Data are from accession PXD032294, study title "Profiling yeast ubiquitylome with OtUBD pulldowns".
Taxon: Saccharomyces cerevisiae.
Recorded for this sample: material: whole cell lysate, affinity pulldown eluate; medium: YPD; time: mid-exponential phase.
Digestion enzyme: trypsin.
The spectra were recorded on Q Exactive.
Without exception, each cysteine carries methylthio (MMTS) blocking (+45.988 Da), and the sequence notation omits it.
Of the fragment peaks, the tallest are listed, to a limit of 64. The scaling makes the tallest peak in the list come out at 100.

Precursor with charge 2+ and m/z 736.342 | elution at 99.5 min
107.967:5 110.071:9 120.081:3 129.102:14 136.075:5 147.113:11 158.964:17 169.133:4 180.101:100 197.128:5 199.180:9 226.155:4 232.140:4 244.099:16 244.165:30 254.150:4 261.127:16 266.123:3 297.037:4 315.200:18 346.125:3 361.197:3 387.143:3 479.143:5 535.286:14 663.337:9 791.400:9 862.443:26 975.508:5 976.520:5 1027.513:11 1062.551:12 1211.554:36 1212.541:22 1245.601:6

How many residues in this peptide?
13 residues.

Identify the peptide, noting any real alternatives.
LM(ox)CSLAQQGYAPK
Confidence: firm
Not ruled out: none close

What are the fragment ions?
1211.554  y(11)
244.165  y(2)
862.443  y(8)
315.200  y(3)
261.127  b(2)
535.286  y(5)
129.102  y(1)-H2O
1062.551  y(10)
147.113  y(1)
663.337  y(6)
791.400  y(7)
136.075  Y immonium
976.520  y(9) M+1
197.128  b(2)-CH4SO
975.508  y(9)
479.143  b(4)-H2O
297.037  internal M(ox)C
226.155  y(2)-H2O
346.125  b(3)-CH4SO

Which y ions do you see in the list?
y1, y2, y3, y5, y6, y7, y8, y9, y10 and y11.

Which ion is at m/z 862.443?
Ion y(8) is the peak at m/z 862.443: the last 8 residues (AQQGYAPK), charge 1+.

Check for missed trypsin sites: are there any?
No.

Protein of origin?
Valine amino-acid permease (BAP3, P41815), residues 400 to 412.